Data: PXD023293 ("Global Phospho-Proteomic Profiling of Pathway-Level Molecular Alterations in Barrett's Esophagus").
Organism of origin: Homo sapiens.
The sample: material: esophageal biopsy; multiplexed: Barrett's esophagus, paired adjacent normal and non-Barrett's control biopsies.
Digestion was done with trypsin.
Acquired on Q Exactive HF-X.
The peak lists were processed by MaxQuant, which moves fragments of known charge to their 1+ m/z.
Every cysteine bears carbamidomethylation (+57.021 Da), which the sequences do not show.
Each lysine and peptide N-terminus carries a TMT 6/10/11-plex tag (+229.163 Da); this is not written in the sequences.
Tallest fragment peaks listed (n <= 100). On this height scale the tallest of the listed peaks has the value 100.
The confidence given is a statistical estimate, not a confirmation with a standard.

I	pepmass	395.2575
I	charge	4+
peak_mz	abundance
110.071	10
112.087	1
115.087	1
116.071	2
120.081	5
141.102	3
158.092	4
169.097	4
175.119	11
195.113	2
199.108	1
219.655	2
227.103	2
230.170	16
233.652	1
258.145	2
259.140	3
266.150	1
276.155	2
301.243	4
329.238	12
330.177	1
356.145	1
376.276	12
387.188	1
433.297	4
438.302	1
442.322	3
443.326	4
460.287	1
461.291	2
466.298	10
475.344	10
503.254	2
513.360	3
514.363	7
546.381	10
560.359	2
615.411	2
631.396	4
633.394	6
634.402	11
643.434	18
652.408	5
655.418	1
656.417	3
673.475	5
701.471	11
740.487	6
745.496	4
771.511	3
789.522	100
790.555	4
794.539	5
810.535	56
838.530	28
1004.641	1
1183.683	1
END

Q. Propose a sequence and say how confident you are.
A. {"KGGHPPAVK": 0.99}

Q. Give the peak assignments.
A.
  110.071 Imm-H
  230.170 cleaved tag
  266.150 int(PPA)
  376.276 y1
  475.344 y2
  546.381 y3
  643.434 y4
  673.475 a3
  701.471 b3
  740.487 y5
  810.535 a4
  838.530 b4

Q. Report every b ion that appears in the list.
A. b3 and b4.

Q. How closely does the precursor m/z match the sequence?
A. The calculated value is m/z 395.2578, and the resulting error is -0.8 ppm.

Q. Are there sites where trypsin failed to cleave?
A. n = 1; after K1.